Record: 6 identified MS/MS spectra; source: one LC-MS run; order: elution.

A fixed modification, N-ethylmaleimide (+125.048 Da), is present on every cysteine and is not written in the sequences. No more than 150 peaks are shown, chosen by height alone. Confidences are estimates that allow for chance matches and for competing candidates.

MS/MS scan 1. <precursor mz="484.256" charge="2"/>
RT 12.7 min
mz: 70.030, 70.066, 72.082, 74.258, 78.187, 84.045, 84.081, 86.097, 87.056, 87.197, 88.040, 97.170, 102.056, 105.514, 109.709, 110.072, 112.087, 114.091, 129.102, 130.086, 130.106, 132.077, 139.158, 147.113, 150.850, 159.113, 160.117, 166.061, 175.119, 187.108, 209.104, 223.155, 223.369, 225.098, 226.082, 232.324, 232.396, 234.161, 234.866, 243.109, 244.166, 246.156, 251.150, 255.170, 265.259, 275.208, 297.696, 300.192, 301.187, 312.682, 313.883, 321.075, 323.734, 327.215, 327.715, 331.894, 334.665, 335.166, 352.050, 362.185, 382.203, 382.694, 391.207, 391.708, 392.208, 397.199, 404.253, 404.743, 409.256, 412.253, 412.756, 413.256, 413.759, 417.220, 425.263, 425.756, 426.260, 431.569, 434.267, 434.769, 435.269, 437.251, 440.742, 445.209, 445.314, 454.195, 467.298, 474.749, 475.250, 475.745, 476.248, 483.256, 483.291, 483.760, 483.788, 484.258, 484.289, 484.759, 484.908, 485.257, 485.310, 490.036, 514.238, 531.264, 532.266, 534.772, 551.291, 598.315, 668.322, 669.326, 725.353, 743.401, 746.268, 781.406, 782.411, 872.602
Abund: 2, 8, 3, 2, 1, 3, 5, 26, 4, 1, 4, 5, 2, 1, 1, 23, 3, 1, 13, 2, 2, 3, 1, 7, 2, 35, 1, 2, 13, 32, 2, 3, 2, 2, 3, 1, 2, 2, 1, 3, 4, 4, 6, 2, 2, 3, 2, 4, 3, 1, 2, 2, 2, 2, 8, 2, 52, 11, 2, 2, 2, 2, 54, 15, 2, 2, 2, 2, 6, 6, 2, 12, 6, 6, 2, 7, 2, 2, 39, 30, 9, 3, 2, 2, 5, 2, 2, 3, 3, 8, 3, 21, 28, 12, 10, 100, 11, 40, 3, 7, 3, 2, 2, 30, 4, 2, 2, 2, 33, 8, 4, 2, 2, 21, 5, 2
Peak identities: precursor++ 484.258; y_6++ 391.207; y_5++ 334.665; precursor++ M+1 484.759; a_2 159.113; y_5 668.322; b_2 187.108; y_4 531.264; Imm-L/I 86.097; Imm-H 110.072; y_6 781.406; y_6++ M+1 391.708; y_1 175.119; y_5++ M+1 335.166; precursor-NH3++ 475.745; y_5 M+1 669.326; precursor++ M+2 485.257; y_3 417.220; int LH 251.150; a_4 409.256; y_6 M+1 782.411; Imm-N 87.056; y_4 M+1 532.266; b_3 300.192; int LH-CO 223.155; Imm-V 72.082; Imm-R-NH3 112.087; precursor-H2O++ 475.250; b_4 437.251; Imm-Q-NH3 84.045; int NQ 243.109; precursor-NH3++ M+1 476.248; y_6-NH3++ 382.694; y_7++ 440.742; y_6++ M+2 392.208; b_5 551.291; b_7++ 397.199; y_4-NH3 514.238; a_2 M+1 160.117
Hits:
* SVLHNNQR (very high, 99%)
Mods: none; Bond coverage: 6 of 7; Measured neutral mass: 966.497 Da

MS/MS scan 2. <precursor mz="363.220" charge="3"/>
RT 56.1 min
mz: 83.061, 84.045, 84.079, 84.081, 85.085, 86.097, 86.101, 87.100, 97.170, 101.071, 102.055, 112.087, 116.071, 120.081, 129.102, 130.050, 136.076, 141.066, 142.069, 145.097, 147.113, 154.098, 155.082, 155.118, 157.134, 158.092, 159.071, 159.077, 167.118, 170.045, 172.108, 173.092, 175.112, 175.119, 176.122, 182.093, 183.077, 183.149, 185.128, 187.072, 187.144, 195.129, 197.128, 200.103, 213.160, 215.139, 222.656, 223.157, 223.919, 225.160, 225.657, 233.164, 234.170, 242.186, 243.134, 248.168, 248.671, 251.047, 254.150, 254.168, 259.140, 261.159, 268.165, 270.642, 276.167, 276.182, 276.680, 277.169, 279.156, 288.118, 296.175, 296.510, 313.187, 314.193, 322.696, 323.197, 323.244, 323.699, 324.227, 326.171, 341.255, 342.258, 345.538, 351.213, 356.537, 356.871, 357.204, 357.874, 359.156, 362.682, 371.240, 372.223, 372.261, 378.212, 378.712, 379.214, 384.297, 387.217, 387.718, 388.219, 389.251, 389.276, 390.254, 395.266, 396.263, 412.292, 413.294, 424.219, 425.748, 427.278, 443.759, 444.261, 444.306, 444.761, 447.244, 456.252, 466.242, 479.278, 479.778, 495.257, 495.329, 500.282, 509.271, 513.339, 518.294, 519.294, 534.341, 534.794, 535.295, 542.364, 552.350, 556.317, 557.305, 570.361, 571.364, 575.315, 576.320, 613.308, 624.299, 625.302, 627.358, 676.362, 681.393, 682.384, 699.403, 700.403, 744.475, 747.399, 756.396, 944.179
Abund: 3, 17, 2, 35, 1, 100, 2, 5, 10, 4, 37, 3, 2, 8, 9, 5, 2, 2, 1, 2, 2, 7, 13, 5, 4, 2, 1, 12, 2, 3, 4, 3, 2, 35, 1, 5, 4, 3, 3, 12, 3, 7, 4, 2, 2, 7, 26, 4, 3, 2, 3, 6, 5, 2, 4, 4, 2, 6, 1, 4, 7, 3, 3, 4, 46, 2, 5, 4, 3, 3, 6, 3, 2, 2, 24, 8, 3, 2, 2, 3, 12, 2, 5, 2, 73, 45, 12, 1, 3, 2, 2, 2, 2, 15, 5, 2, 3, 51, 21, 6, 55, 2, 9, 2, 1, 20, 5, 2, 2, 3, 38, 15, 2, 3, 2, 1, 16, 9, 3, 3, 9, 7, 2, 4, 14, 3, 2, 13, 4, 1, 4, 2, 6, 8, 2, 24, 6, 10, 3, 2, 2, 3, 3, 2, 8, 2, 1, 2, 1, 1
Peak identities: Imm-L/I 86.097; y_3 389.251; y_2 276.167; Imm-E 102.055; y_1 175.119; Imm-K-NH3 84.081; y_5 575.315; b_4 412.292; Imm-E-H2O 84.045; y_4 518.294; int AT-H2O 155.082; int TG 159.077; int GE 187.072; b_3 341.255; y_3 M+1 390.254; b_5-H2O 495.329; b_7 699.403; b_6 570.361; y_2-NH3 259.140; y_3++ 195.129; int IT 215.139; y_4-H2O 500.282; y_5 M+1 576.320; y_5-H2O 557.305; b_6-H2O++ 276.680; Imm-L/I M+1 87.100; b_4 M+1 413.294; int IT-H2O 197.128; b_6-H2O 552.350; int EI 243.134; b_5-H2O++ 248.168; b_5 513.339; y_2 M+1 277.169; b_3-H2O 323.244; Imm-R-NH3 112.087; y_5-H2O++ 279.156; y_6 676.362; int IT-CO 187.144; int TGE 288.118; a_4 384.297; b_7-H2O 681.393; y_4 M+1 519.294; int AT 173.092; int ATGE 359.156; int TG-H2O 141.066; b_7 M+1 700.403; y_1-NH3 158.092; y_3-NH3 372.223; int LV 213.160; b_3-NH3 324.227; b_6 M+1 571.364; b_2 242.186; b_2-NH3 225.160; y_3-H2O 371.240; b_4-NH3 395.266; b_5-H2O++ M+1 248.671; b_3 M+1 342.258; y_7 747.399; int AT-CO 145.097; a_6 542.364; y_1 M+1 176.122; Imm-K-NH3 M+1 85.085
Hits:
* KLVATGEITR (very high, 99%)
Mods: none; Bond coverage: 8 of 9; Protein: Nucleosome-remodeling factor subunit NURF301 (E(bx), Q9W0T1); Species: Drosophila melanogaster; Measured neutral mass: 1086.638 Da

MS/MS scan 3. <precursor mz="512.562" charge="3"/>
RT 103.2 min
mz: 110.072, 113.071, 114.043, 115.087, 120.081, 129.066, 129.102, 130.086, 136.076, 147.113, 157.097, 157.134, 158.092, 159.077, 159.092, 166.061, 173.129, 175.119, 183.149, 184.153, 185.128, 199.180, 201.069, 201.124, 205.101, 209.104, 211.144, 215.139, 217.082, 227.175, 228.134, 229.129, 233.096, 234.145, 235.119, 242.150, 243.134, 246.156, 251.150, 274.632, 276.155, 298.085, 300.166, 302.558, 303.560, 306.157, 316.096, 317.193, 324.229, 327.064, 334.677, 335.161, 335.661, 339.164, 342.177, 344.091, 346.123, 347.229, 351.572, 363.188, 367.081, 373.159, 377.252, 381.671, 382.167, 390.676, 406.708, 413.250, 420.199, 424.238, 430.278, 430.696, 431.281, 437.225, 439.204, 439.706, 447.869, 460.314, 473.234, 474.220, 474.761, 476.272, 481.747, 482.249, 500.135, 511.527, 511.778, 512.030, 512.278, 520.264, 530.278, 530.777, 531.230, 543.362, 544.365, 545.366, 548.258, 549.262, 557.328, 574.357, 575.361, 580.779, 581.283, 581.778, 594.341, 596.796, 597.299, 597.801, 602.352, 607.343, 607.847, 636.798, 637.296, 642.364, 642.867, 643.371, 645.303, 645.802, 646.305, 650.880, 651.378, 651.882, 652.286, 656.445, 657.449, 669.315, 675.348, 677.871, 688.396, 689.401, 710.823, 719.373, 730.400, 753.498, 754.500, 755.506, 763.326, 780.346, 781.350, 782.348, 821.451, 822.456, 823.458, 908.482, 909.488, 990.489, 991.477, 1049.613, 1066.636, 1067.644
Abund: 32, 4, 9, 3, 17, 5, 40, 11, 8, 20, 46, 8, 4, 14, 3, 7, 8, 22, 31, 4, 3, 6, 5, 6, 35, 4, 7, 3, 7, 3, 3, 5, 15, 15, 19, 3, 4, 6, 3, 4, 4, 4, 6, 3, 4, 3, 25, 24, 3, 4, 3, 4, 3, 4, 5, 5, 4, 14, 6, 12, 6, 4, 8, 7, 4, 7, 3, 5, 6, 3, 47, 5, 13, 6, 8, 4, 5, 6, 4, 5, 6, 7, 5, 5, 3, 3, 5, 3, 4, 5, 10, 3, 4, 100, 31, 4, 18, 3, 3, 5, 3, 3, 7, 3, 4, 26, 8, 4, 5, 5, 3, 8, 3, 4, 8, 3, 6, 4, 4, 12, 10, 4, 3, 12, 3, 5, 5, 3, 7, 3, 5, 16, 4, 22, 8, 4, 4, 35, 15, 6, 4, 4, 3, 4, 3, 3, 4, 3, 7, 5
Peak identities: y_1-H2O 129.102; y_10++ 596.796; a_2 316.096; y_1 147.113; y_6 719.373; y_3 363.188; y_1-NH3 130.086; y_9-H2O++ 530.278; y_10++ M+1 597.299; y_4 476.272; y_8++ 474.761; y_11++ 710.823; y_11+++ 474.220; b_2 344.091; y_2 276.155; y_10++ M+2 597.801; Imm-W 159.092; y_7++ 424.238; y_9-H2O++ M+1 530.777
Hits:
* DCDETKGWISEK (high, 90%)
Mods: only the fixed ones; Bond coverage: 9 of 11; Protein: Spectrin alpha chain (alpha-Spec, P13395); Species: Drosophila melanogaster; Measured neutral mass: 1534.664 Da

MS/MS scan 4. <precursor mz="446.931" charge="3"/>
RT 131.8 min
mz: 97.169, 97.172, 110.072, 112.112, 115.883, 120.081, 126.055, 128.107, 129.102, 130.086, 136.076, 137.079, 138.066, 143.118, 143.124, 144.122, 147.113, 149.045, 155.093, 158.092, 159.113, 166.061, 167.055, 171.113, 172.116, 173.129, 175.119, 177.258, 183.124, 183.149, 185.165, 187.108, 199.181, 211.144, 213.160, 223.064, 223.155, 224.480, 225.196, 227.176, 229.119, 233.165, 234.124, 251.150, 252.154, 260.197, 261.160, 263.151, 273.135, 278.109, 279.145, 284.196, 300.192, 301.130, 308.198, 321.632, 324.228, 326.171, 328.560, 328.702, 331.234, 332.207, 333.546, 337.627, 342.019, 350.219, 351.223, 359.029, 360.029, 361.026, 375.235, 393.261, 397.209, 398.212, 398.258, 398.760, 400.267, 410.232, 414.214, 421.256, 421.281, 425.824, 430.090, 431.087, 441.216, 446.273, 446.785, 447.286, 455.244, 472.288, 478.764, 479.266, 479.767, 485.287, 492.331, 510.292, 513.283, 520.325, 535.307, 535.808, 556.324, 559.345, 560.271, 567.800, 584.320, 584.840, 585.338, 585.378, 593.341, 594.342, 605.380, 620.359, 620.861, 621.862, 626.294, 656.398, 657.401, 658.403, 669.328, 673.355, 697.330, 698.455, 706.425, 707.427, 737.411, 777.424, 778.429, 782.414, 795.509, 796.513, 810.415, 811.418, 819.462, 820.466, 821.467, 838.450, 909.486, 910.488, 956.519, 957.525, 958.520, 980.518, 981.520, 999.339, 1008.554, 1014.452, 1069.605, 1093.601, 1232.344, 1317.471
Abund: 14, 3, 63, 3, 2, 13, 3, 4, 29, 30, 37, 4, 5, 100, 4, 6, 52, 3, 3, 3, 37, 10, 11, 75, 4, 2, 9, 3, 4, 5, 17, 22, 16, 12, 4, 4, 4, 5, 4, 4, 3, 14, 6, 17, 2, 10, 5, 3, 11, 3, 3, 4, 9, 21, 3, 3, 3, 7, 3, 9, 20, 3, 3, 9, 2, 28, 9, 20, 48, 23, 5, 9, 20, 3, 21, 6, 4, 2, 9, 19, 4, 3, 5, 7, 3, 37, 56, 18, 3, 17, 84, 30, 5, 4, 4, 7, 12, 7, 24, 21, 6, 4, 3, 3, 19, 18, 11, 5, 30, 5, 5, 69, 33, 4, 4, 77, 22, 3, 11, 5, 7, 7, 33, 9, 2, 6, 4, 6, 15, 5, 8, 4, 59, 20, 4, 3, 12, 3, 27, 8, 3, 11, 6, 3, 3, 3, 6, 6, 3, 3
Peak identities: a_2 143.118; y_8++ 478.764; y_6 656.398; b_2 171.113; y_11++ 620.359; Imm-H 110.072; y_7 819.462; y_1 147.113; Imm-Y 136.076; y_11++ M+1 620.861; y_8++ M+1 479.266; y_1-NH3 130.086; y_1-H2O 129.102; int VIH 350.219; y_8 956.519; y_9++ 535.307; y_6 M+1 657.401; int HY 301.130; y_9++ M+1 535.808; y_3 331.234; int PLDA 397.209; y_7 M+1 820.466; int AVIH 421.256; y_10++ 584.840; int IH 251.150; int VI-CO 185.165; int VIHY 513.283; int PL 211.144; y_10++ M+1 585.338; int HY-CO 273.135; y_2 260.197; y_6++ 328.702; int IHY 414.214; int VIH M+1 351.223; y_8 M+1 957.525; b_5 520.325; int PLD 326.171; int PLDAI 510.292; a_2 M+1 144.122; y_9 1069.605; y_8++ M+2 479.767; int PL-CO 183.149; int VI 213.160; y_5 559.345; Imm-Y M+1 137.079; int IH-CO 223.155; b_2 M+1 172.116; int AVI 284.196; y_7 M+2 821.467; a_5 492.331; int PLDA M+1 398.212; y_6 M+2 658.403; y_8 M+2 958.520; int LD 229.119; b_9 1008.554; int IH M+1 252.154; y_7++ 410.232
Hits:
* VAVIHYPLDAIK (very high, 99%)
Mods: none; Bond coverage: 10 of 11; Protein: Rough deal protein (rod, O96695); Species: Drosophila melanogaster; Measured neutral mass: 1337.771 Da

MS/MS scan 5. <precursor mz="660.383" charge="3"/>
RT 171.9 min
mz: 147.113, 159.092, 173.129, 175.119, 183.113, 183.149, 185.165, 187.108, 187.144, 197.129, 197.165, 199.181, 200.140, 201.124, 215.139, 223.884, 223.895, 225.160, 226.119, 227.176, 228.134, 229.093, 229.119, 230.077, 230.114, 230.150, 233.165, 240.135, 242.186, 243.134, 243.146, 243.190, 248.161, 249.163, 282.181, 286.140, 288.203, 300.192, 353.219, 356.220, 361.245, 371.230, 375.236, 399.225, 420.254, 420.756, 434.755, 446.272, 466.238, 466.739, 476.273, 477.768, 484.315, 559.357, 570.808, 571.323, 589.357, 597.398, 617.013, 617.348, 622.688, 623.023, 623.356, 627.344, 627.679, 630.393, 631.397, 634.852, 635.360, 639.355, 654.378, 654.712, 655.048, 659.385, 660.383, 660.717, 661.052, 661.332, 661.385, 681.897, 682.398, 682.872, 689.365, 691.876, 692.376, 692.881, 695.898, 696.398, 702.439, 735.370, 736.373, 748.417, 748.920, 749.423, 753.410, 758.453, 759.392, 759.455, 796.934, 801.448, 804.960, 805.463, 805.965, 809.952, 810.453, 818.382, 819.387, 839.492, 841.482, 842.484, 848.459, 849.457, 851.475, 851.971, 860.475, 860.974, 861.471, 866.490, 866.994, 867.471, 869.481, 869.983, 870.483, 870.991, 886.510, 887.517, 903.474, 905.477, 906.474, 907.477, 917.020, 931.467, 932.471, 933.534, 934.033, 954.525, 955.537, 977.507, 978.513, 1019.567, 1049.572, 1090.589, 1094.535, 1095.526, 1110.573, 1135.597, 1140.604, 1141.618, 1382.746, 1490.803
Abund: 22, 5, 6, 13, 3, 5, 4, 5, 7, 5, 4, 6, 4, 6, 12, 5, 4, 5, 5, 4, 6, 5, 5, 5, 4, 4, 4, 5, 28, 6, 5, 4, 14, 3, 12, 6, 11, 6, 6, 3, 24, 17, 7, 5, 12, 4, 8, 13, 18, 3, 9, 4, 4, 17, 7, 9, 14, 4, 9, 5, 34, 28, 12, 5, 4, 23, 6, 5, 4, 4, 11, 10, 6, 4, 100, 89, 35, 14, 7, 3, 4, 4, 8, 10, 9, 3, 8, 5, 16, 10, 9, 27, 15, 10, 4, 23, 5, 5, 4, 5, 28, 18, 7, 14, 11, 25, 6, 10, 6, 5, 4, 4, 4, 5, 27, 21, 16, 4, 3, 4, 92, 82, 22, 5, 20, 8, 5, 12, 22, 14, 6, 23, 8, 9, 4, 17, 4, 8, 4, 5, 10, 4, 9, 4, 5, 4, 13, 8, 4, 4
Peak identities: precursor+++ 660.383; y_14++ 869.481; precursor+++ M+1 660.717; y_14++ M+1 869.983; precursor+++ M+2 661.052; y_15+++ 622.688; y_13++ 804.960; b_2 242.186; y_15+++ M+1 623.023; y_12++ 748.417; y_14-H2O++ 860.475; y_3 361.245; y_1 147.113; y_14++ M+2 870.483; y_14-H2O++ M+1 860.974; y_13++ M+1 805.463; b_3 371.230; y_8 954.525; y_6 702.439; y_14-H2O++ M+2 861.471; y_12++ M+1 748.920; b_13++ 809.952; y_2 248.161; y_5 589.357; y_9 1140.604; y_15+++ M+2 623.356; int LT 215.139; y_7++ 420.254; b_13++ M+1 810.453; precursor-H2O+++ 654.378; precursor-H2O+++ M+1 654.712; y_7 839.492; y_11++ 691.876; y_12++ M+2 749.423; y_4 476.273; y_11++ M+1 692.376; y_15++ 933.534; b_11++ 695.898; y_9++ 570.808; precursor+++ M+3 661.385; y_13++ M+2 805.965; int LT-CO 187.144; int LD-CO 201.124; b_3-H2O 353.219; b_15++ 917.020; int IL-CO 199.181; precursor-H2O+++ M+2 655.048; int EI 243.134; int LN 228.134; Imm-W 159.092; y_14++ M+3 870.991; b_2-NH3 225.160; int NK 243.146; int LD 229.119; y_10++ 634.852; int LT-H2O 197.129; b_11++ M+1 696.398; b_4 484.315; y_10++ M+1 635.360; b_5 597.398; int IL 227.176; y_8++ 477.768; b_10++ 639.355; y_11-H2O++ 682.872; b_14++ 866.490; y_15++ M+1 934.033; b_2 M+1 243.190; y_11 1382.746; int LN-CO 200.140; y_2-H2O 230.150; y_7++ M+1 420.756; b_14++ M+1 866.994; int EIL 356.220; y_11++ M+2 692.881; y_2 M+1 249.163
Hits:
* LKEILNKWDHLLDLTK (very high, 99%)
Mods: none; Bond coverage: 15 of 15; Protein: Spectrin beta chain (beta-Spec, Q00963); Species: Drosophila melanogaster; Measured neutral mass: 1978.127 Da
Looks chimeric with: VSLLGLGGM[Oxidation]DVLK, charge 2, m/z 659.38; its peaks: b_2 187.108; b_3 300.192; y_7 735.370; y_8 848.459; y_9 905.477

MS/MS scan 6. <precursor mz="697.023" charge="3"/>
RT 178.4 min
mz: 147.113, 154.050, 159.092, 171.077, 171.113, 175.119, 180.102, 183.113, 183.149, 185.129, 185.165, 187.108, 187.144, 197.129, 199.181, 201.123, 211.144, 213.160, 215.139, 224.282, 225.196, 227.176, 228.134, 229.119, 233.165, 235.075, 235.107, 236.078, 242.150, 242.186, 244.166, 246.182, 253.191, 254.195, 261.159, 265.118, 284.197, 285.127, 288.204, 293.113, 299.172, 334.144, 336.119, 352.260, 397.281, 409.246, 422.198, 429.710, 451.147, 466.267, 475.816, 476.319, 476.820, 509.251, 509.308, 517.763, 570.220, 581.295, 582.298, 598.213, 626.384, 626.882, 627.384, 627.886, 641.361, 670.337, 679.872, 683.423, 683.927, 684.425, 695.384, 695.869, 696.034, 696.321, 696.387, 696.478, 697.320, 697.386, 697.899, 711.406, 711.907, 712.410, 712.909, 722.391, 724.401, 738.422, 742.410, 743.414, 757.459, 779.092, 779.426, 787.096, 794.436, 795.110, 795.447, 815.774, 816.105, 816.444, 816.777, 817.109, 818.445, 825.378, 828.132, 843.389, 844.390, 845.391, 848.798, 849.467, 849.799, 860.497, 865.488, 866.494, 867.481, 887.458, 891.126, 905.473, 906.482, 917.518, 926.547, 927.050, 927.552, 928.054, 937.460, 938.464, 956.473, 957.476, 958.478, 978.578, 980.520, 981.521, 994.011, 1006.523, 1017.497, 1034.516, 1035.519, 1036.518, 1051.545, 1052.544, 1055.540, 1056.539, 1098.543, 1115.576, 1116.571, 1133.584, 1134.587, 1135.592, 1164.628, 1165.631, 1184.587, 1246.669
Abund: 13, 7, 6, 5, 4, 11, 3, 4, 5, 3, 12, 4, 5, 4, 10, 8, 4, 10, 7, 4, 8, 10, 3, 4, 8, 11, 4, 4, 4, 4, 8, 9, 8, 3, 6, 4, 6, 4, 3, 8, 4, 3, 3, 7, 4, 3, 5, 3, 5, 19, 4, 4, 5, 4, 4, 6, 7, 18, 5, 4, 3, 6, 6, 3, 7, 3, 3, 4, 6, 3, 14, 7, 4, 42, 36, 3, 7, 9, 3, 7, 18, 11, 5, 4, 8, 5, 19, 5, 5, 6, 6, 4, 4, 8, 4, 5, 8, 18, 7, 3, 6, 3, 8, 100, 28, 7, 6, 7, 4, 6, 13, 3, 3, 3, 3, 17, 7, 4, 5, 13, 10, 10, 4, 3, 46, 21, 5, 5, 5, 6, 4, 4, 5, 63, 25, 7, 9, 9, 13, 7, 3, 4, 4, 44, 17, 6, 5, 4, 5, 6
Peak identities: y_7 843.389; b_9 1034.516; y_8 956.473; b_10 1133.584; y_7 M+1 844.390; b_9 M+1 1035.519; y_8 M+1 957.476; b_7 742.410; y_4 466.267; y_5 581.295; b_8 905.473; b_10 M+1 1134.587; y_1 147.113; y_9 1055.540; int VL-CO 185.165; int LL-CO 199.181; int VL 213.160; int LL 227.176; y_2 246.182; int YE 293.113; int EV-CO 201.123; b_7-H2O 724.401; int LF-CO 233.165; b_8 M+1 906.482; y_7 M+2 845.391; b_9 M+2 1036.518; y_9 M+1 1056.539; b_6 641.361; b_11 1246.669; int LF 261.159; b_10 M+2 1135.592; int LLG 284.197; b_9++ 517.763; int DDGY 451.147; b_7 M+1 743.414; y_7++ 422.198; y_8 M+2 958.478; y_5 M+1 582.298; y_10 1184.587; b_9-NH3 1017.497; b_10-H2O 1115.576; int EV 229.119; b_10-H2O M+1 1116.571; int TY 265.118; a_9 1006.523; int LG 171.113; b_5-NH3 509.308; b_9-NH3++ 509.251; b_2 242.186; int DGY 336.119; y_3 409.246; b_8-H2O 887.458; y_7-H2O 825.378
Hits:
* KLLGNDTYEVLFDDGYVK (very high, 99%)
Mods: none; Bond coverage: 12 of 17; Protein: Protein MBD-R2 (MBD-R2, Q9VGA4); Species: Drosophila melanogaster; Measured neutral mass: 2088.047 Da

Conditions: Origin (species): Drosophila melanogaster. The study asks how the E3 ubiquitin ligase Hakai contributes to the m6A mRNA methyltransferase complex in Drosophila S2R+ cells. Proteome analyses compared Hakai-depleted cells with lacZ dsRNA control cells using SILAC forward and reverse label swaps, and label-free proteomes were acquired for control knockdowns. Experimental condition: strain: S2R+; material: cells; genotype: control knockdown (lacZ dsRNA). Protease for the digest: trypsin. The spectra come from Q Exactive Plus, and fragmentation was by HCD.